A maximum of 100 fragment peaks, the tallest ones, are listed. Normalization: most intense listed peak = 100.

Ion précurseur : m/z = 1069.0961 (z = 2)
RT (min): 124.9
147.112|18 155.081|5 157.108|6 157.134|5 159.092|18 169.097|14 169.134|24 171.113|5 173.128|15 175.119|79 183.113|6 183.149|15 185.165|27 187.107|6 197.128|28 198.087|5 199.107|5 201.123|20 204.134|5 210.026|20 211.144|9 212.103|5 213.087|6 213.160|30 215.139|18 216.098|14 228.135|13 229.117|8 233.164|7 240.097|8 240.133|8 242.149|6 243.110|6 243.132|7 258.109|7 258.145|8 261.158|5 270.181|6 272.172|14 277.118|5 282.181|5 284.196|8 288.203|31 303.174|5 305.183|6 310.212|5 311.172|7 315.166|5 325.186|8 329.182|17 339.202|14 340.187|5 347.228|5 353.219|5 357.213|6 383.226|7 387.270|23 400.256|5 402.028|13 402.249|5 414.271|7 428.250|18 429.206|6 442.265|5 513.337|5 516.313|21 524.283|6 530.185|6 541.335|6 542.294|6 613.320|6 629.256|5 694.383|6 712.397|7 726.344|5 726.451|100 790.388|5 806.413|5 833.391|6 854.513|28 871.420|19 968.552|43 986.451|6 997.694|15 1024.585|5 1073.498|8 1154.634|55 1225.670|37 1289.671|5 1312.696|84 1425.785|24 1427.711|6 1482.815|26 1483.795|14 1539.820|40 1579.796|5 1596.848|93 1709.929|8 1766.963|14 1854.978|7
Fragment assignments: {"175.12": "y1", "288.20": "y2", "387.27": "y3", "516.31": "y4", "726.45": "y6", "854.51": "y7", "968.55": "y8", "1154.63": "y9", "1225.67": "y10", "1312.70": "y11", "1425.79": "y12", "1482.82": "y13", "1539.82": "y14", "1596.85": "y15", "1709.93": "y16", "1766.96": "y17", "213.16": "b2", "284.20": "b3", "428.25": "b5", "541.34": "b6", "712.40": "b9", "157.11": "y1-H2O", "353.22": "b4-H2O", "694.38": "b9-H2O", "185.17": "a2", "400.26": "a5", "513.34": "a6", "171.11": "internal-GL", "173.13": "internal-LS-CO", "183.11": "internal-LS-H2O", "183.15": "internal-PI-CO", "198.09": "internal-ASG-H2O", "201.12": "internal-LS", "211.14": "internal-PI", "215.14": "internal-IE-CO", "216.10": "internal-ASG", "228.14": "internal-GLG", "229.12": "internal-EV", "240.13": "internal-SGL-H2O", "243.11": "internal-NQ", "243.13": "internal-IE", "258.15": "internal-SGL", "315.17": "internal-SGLG", "329.18": "internal-IASG", "339.20": "internal-QPI", "340.19": "internal-PIE", "159.09": "imm(W)"}
Possible peptides: {"VIASGLGGGLSAWNQPIEVIR": 0.99}
Formula: C96H157N27O28; Mass error: +4.0 ppm; Backbone bonds with an ion: 18 of 20; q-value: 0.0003; Neutral mass: 2136.178 Da

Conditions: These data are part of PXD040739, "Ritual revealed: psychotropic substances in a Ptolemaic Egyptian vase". Conditions of this sample: material: archaeological vase residue (pulverized pottery); extract: SDS digest with trypsin (S-Trap). Protein cleavage by trypsin. Measured on Q Exactive Plus (HCD).